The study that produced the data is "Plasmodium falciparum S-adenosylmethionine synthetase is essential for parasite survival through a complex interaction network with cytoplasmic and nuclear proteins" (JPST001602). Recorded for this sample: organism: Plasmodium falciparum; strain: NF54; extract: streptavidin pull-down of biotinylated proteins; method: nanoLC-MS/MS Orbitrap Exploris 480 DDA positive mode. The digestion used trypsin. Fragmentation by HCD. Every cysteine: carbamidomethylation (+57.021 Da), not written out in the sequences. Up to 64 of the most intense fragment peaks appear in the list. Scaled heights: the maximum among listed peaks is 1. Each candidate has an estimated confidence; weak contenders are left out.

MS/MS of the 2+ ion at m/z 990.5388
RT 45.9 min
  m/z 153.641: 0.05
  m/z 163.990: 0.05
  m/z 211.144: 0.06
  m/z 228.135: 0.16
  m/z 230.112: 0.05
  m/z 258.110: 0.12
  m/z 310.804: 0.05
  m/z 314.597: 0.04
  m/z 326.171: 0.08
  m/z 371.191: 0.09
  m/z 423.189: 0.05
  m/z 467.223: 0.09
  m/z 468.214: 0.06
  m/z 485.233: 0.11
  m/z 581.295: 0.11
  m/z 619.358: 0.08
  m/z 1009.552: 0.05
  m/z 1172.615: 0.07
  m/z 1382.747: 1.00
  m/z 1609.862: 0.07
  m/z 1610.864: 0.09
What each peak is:
ion	m/z
int(IP)	211.144
int(IN)	228.135
a2+	230.112
b2+	258.110
b3+	371.191
b4-H2O+	467.223
b4-NH3+	468.214
b4+	485.233
b5-NH3+	581.295
y5+	619.358
y8+	1009.552
y9+	1172.615
y11+	1382.747
y13+	1609.862
y13+ isotope	1610.864
Candidates:
* QEINIPLYYNLPSLFR [highly likely]
Modified residues: none
Formula: C94H142N22O25
Calculated monoisotopic mass: 1979.0516 Da
Mass error: +5.8 ppm
Explained intensity: 87%
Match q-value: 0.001